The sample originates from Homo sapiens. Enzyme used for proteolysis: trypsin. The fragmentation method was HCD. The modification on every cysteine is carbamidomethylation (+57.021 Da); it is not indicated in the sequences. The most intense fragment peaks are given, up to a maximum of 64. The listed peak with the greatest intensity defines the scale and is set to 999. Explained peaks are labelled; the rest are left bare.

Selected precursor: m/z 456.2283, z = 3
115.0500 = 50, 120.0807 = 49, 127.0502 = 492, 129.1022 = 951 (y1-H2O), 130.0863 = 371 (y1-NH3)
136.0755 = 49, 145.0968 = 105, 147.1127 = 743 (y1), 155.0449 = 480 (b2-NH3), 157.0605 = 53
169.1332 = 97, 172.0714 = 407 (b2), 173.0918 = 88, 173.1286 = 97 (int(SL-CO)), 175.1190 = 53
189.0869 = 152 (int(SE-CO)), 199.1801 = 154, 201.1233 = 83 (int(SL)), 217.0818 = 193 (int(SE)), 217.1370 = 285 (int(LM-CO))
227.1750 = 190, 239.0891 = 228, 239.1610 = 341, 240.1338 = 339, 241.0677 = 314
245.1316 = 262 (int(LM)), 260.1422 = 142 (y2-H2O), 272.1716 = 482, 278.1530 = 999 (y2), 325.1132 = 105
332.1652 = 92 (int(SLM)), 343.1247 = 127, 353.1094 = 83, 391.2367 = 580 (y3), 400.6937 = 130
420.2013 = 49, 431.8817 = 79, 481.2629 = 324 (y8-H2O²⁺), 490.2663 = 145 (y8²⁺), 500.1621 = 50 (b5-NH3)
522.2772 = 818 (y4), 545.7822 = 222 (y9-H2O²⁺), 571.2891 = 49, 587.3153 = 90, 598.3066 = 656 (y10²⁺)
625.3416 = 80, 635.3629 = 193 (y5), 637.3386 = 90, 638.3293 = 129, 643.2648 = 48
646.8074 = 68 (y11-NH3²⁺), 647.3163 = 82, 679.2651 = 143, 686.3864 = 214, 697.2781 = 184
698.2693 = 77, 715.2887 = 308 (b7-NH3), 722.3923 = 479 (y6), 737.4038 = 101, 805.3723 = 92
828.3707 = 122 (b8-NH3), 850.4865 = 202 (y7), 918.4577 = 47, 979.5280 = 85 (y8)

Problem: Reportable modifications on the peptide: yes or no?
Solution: Negative.

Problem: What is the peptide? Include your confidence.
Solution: {"GNSEEKSLMIMK": "99%"}

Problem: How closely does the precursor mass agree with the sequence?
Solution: Error in ppm: -0.1 (calculated m/z 456.2284).

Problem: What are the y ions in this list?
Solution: y1, y2, y3, y4, y5, y6, y7, y8 and y10.

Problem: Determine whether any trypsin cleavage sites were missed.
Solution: 1 skipped, after K6.